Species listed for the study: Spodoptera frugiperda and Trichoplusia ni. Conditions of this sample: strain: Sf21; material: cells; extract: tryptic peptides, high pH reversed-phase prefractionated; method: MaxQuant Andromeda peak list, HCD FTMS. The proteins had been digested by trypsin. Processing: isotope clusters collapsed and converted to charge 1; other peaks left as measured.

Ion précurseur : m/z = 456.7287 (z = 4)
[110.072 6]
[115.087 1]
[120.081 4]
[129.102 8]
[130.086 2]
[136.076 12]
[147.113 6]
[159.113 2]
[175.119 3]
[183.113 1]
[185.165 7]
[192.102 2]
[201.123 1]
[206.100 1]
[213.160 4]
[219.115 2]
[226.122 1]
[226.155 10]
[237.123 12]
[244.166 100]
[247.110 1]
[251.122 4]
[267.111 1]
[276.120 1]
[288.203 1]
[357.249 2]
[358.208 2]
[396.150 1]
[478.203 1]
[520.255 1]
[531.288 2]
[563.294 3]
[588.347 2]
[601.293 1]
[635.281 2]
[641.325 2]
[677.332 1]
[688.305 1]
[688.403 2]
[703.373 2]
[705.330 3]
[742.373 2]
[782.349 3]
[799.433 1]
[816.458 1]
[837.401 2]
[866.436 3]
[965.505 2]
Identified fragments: y1 at 147.113, y5 at 641.325, y6 at 742.373, y1-H2O at 129.102, y1-NH3 at 130.086, b2-H2O at 247.110, b7-H2O at 837.401, a2 at 237.123, imm H at 110.072, imm Y at 136.076
Peptide call: TYPEHNLNLTEEHVK, probability 60%; alternatively other, probability 40%
Measured neutral mass: 1822.886 Da